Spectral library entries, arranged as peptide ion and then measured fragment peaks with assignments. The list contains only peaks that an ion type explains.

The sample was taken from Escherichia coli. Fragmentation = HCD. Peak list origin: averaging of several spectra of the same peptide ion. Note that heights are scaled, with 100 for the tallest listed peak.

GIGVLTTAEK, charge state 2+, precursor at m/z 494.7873
72.081|55 "imm. V"
84.045|14 "imm. E-H2O"
84.081|21 "imm. K-NH3"
86.097|100 "imm. L/I"
102.055|13 "imm. E"
129.102|64 "y1-H2O"
130.086|12 "y1-NH3"
143.118|88 "a2"
147.113|25 "y1"
171.113|20 "b2"
228.134|17 "b3"
549.288|11 "y5"
662.371|18 "y6"
818.462|12 "y8"
Assignment confidence: very high, 99%

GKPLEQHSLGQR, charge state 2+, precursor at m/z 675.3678
110.071|60 "imm. H"
112.087|11 "imm. R-NH3"
158.092|7 "y1-NH3"
169.097|6 "b2-NH3"
175.119|35 "y1"
183.149|54 "PL-CO internal"
186.123|15 "b2"
211.144|28 "PL internal"
225.098|6 "HS internal"
340.186|20 "y6-H2O 2+"
349.190|7 "y6 2+"
360.198|15 "y3"
404.706|6 "y7-NH3 2+"
468.243|7 "PLEQ internal"
468.736|9 "y8-H2O 2+"
473.281|11 "y4"
477.740|7 "y8 2+"
534.282|17 "y9 2+"
560.315|34 "y5"
573.801|7 "y10-H2O 2+"
574.298|11 "y10-NH3 2+"
582.809|100 "y10 2+"
605.302|5 "PLEQH internal"
697.372|38 "y6"
808.399|8 "y7-NH3"
825.432|26 "y7"
954.473|32 "y8"
1067.555|14 "y9"
1164.608|26 "y10"
Assignment confidence: very high, 99%